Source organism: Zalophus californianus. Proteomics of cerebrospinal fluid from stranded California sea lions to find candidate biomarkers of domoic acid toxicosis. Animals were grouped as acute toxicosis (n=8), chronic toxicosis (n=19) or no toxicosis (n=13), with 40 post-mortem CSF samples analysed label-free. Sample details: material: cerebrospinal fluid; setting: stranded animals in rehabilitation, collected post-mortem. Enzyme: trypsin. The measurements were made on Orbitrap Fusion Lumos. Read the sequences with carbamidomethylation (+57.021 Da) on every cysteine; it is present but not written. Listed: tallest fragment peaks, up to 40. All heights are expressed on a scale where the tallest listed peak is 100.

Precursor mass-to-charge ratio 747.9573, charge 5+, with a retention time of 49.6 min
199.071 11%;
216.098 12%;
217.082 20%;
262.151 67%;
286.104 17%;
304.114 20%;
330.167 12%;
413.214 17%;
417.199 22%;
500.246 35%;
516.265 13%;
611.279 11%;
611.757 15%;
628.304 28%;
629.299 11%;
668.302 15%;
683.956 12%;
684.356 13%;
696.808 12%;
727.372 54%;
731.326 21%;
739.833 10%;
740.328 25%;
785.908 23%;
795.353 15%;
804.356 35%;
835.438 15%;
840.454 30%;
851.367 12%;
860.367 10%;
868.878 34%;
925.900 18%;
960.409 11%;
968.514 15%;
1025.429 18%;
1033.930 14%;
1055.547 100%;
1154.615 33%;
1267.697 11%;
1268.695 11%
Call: ASDESNKHSHEIGSQENSEVSSELVSQIVQSHEK (near certain)
Modified residues: none; Formula: C152H243N47O63; Monoisotopic mass: 3734.7256 Da; Share of listed intensity explained: 86%; Bond coverage: 18 of 33; Order not fixed by the main ion series: A1-E11, S18-E19, S21-E23, H32-K34
Annotation:
413.21 → y3
500.25 → y4
628.30 → y5
727.37 → y6
840.45 → y7
968.51 → y8
1055.55 → y9
1154.62 → y10
1267.70 → y11
785.91 → y14^2+
835.44 → y15^2+
611.76 → b11^2+
668.30 → b12^2+
696.81 → b13^2+
740.33 → b14^2+
804.36 → b15^2+
868.88 → b16^2+
925.90 → b17^2+
1033.93 → b19^2+
611.28 → y5-NH3
851.37 → b8-H2O
731.33 → b14-H2O^2+
795.35 → b15-H2O^2+
860.37 → b16-NH3^2+
960.41 → b18-H2O^2+
1025.43 → b19-NH3^2+
199.07 → internal-ES-H2O
216.10 → internal-SQ
217.08 → internal-ES
286.10 → internal-SSE-H2O
304.11 → internal-SSE
330.17 → internal-SEL
417.20 → internal-SSEL
1268.70 → y11 isotope